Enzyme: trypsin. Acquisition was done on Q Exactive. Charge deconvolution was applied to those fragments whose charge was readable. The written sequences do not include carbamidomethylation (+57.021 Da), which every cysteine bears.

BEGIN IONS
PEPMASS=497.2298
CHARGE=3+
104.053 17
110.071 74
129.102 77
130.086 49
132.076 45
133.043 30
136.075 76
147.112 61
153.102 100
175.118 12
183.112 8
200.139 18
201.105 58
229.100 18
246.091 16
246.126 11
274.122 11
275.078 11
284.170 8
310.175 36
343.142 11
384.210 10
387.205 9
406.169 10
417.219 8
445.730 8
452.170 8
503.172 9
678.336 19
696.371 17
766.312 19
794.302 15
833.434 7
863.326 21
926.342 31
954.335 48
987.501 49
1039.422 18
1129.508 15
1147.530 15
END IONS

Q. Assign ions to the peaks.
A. 104.053 (imm(M)) | 110.071 (imm(H)) | 129.102 (y1-H2O) | 130.086 (y1-NH3) | 133.043 (imm(C(cam))) | 136.075 (imm(Y)) | 147.112 (y1) | 201.105 (a2) | 229.100 (b2) | 246.091 (internal-MN) | 246.126 (internal-CL-CO) | 274.122 (internal-CL) | 275.078 (internal-NC) | 310.175 (y2) | 343.142 (b3) | 387.205 (internal-CLI) | 417.219 (y6++) | 445.730 (y7++) | 452.170 (internal-CPGH) | 503.172 (b4) | 678.336 (internal-PGHCLI) | 696.371 (y5) | 766.312 (a7) | 794.302 (b7) | 833.434 (y6) | 926.342 (a8) | 954.335 (b8) | 987.501 (y8) | 1147.530 (y9)

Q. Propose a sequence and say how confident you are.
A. PMNCPGHCLIYK (0.99)

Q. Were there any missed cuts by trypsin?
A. Missed sites: 0.

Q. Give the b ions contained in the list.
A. b2, b3, b4, b7 and b8.